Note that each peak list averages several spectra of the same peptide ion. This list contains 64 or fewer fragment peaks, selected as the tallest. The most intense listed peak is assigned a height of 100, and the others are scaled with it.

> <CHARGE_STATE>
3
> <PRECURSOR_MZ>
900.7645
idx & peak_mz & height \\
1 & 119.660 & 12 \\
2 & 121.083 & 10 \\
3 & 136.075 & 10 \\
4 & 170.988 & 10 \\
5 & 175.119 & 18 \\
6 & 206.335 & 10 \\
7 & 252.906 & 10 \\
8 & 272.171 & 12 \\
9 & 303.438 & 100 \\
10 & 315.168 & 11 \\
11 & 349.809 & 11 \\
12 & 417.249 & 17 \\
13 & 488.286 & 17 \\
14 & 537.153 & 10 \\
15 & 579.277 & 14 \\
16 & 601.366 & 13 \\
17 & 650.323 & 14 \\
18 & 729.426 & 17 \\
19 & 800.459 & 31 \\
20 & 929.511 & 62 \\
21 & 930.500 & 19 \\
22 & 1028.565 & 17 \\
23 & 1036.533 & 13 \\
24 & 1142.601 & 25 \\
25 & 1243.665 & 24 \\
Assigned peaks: y_1 +R = 175.12, y_3 +EI = 417.25, y_4 +A = 488.29, y_5 +L = 601.37, y_6 +Q = 729.43, y_7 +A = 800.46, y_8 +E = 929.51, y_9 +V = 1028.57, y_10 +N = 1142.60, y_11 +T = 1243.67, b_5 = 579.28, b_6 +A = 650.32, int TNV = 315.17, imm. Y = 136.08, y_8 13C = 930.50
Potential peptides:
  YSSQLAQMQC(+57.02)M(+15.99)ITNVEAQLAEIR, probability 0.50
  YSSQLAQM(+15.99)QC(+57.02)MITNVEAQLAEIR, probability 0.50
The peaks do not settle the modification site.

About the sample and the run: Organism of origin: Escherichia coli. Fragmentation was carried out by HCD.